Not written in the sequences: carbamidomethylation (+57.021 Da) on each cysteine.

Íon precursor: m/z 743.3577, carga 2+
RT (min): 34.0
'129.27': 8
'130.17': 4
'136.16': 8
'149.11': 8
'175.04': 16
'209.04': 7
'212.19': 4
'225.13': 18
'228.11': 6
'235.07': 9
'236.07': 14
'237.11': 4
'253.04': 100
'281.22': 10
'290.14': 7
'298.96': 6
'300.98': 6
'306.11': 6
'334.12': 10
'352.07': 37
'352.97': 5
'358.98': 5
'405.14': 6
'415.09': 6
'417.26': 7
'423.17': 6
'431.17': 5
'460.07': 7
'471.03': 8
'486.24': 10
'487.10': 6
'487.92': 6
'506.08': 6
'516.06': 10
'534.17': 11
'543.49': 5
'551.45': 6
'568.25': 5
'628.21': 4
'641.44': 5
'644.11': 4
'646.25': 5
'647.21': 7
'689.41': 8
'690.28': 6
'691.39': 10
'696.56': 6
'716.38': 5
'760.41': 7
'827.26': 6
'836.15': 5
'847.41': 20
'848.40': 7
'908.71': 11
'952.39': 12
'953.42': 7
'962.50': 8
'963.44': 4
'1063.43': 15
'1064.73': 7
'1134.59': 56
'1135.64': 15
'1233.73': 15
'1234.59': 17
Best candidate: DHVATDSAWTVQR
Assignment confidence: 99%
Other contenders: none in contention
Formula: C63H96N20O22
Error: +0.0 ppm
Backbone bonds with an ion: 8 of 12
From protein: amidase (MSMEG_3505, A0QY21)
Order not shown by the fragments: D1-H2, W9-Q12
Fragment ions: b2 = 253.04, y10 = 1134.59, b3 = 352.07, y7 = 847.41, a2 = 225.13, y1 = 175.04, y9 = 1063.43, y11 = 1233.73, y10 iso1 = 1135.64, b2-NH3 = 236.07, y4-NH3 = 486.24, b3-H2O = 334.12, b2-H2O = 235.07, y5 = 689.41, y8 = 962.50, y6 = 760.41, y7 iso1 = 848.40, b5-H2O = 506.08, b4-H2O = 405.14, b4 = 423.17, b3 iso1 = 352.97, y8 iso1 = 963.44

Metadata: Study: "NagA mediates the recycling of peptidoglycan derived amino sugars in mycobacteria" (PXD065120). Organism of origin: Mycolicibacterium smegmatis. Recorded for this sample: material: whole cells; medium: Middlebrook 7H9; time: mid-exponential phase (OD600 0.8); genotype: nagA deletion mutant. Digest: trypsin. Source instrument: Orbitrap Fusion. Fragment m/z values are accurate only to about 0.5.